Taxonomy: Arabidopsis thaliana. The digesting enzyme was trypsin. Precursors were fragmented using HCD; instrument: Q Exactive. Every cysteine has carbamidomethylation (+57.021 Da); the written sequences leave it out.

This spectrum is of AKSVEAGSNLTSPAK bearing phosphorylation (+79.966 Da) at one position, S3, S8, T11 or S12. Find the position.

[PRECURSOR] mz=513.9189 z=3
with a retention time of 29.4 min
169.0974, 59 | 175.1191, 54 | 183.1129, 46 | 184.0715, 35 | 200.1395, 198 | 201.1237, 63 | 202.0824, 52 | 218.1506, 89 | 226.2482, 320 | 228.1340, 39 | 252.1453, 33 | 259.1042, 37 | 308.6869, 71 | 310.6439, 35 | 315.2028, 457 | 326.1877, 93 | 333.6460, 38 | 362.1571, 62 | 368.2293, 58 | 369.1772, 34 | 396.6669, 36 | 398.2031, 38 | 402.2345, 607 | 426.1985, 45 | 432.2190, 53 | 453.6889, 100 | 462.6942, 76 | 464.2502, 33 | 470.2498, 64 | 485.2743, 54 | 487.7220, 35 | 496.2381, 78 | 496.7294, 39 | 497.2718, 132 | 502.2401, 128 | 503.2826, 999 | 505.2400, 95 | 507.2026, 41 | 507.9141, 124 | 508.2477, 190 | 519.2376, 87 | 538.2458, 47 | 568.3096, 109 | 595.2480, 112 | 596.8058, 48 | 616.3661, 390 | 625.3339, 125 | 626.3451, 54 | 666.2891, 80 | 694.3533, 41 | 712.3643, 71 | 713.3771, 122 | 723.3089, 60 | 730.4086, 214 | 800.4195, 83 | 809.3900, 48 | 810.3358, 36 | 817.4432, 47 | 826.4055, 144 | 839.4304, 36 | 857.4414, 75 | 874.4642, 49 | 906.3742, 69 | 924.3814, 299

Agreement with b7++ at 362.1571, b5 at 595.2480 and b6 at 666.2891 is found for S3 but not for S8. y5 at 503.2826, y6 at 616.3661 and b9 at 924.3814 will fit S3 but will not fit T11. When tested against y4 at 402.2345, y5 at 503.2826 and y6 at 616.3661, the placement at S3 holds and the placement at S12 does not. Site assignment: S3 (AKS[Phospho]VEAGSNLTSPAK).

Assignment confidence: 0.99
Ions assigned: int(PA) (169.0974) | b2-NH3 (183.1129) | b3++ (184.0715) | b2 (200.1395) | y2-NH3 (201.1237) | int(SN) (202.0824) | y2 (218.1506) | int(NL) (228.1340) | y5++ (252.1453) | int(GSN) (259.1042) | y6++ (308.6869) | y3 (315.2028) | b6++ (333.6460) | b7++ (362.1571) | b4-H3PO4 (368.2293) | b8-H2O++ (396.6669) | y4 (402.2345) | b9-H2O++ (453.6889) | b9++ (462.6942) | y10-H2O++ (464.2502) | b10-H3PO4++ (470.2498) | y5-H2O (485.2743) | b5-H3PO4 (497.2718) | y5 (503.2826) | precursor-H2O+++ (507.9141) | precursor-NH3+++ (508.2477) | b10++ (519.2376) | b6-H3PO4 (568.3096) | b5 (595.2480) | y6 (616.3661) | b7-H3PO4 (625.3339) | b6 (666.2891) | b8-H3PO4 (712.3643) | y7-NH3 (713.3771) | b7 (723.3089) | y7 (730.4086) | y8-NH3 (800.4195) | b8 (810.3358) | y8 (817.4432) | b9-H3PO4 (826.4055) | y9-NH3 (857.4414) | y9 (874.4642) | b9-H2O (906.3742) | b9 (924.3814)